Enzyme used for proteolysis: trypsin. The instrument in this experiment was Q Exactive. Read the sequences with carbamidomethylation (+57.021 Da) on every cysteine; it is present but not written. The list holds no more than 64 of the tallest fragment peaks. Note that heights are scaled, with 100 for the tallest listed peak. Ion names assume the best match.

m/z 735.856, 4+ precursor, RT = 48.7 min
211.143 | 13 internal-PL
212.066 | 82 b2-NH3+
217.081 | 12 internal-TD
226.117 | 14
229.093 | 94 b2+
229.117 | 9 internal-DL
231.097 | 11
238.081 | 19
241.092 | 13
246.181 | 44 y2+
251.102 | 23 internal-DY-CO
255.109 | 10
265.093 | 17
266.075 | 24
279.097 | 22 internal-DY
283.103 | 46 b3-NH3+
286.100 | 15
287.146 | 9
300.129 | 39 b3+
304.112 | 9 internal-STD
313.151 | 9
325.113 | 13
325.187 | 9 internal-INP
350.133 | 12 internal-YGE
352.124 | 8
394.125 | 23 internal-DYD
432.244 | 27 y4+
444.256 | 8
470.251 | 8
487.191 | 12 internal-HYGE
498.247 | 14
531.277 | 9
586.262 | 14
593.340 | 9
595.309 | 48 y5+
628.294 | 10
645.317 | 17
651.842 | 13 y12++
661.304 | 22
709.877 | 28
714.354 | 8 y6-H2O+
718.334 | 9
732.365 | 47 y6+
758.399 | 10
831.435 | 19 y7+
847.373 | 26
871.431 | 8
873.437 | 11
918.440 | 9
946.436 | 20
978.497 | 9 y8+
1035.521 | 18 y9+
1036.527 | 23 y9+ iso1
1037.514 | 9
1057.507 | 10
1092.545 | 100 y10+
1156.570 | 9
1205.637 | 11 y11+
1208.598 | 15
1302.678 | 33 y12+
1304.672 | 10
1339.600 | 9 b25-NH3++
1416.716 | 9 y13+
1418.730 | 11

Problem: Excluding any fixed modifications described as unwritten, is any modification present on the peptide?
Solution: No modification to report.

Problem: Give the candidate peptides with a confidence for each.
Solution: NNASTDYDLSDKSINPLGGFVHYGEVK
ID confidence: secure, 99%

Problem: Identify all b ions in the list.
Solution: b2 and b3.

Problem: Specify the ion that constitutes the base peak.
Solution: The ion y10+ gives the peak at m/z 1092.545; it corresponds to the last 10 residues (GGFVHYGEVK), charge 1+.